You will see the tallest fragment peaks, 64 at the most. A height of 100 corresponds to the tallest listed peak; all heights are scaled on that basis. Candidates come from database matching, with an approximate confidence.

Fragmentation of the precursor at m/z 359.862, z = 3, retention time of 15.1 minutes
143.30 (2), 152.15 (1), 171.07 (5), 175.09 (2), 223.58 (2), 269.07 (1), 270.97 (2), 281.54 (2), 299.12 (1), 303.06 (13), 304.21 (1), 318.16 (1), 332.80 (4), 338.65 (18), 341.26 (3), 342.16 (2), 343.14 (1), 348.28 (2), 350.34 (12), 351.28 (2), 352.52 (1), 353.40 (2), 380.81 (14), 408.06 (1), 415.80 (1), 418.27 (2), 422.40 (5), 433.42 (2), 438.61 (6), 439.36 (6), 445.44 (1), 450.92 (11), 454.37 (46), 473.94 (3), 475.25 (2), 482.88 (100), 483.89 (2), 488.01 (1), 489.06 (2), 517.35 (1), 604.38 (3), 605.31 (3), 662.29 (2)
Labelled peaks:
* 418.27 = y3 +DKR
* 604.38 = y5 +SV
* 380.81 = y7++ +GV
* 454.37 = y8++ +M(ox)
* 482.88 = y9++ +G
* 171.07 = b2 +LG
* 303.06 = y2 or y5++
ID: LGM(ox)GVSVDKR (confidence 99%)
PTMs: oxidation on M3
Calculated monoisotopic mass: 1076.5648 Da
Matched intensity: 62%
Measured neutral mass: 1076.564 Da
Stretches of unproven order: G4-V5, S6-V7, D8-R10

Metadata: Digested with trypsin. The instrument was LTQ Orbitrap Velos, and the fragmentation method was CID. Fragments were measured at unit resolution, so match them within 0.5 m/z.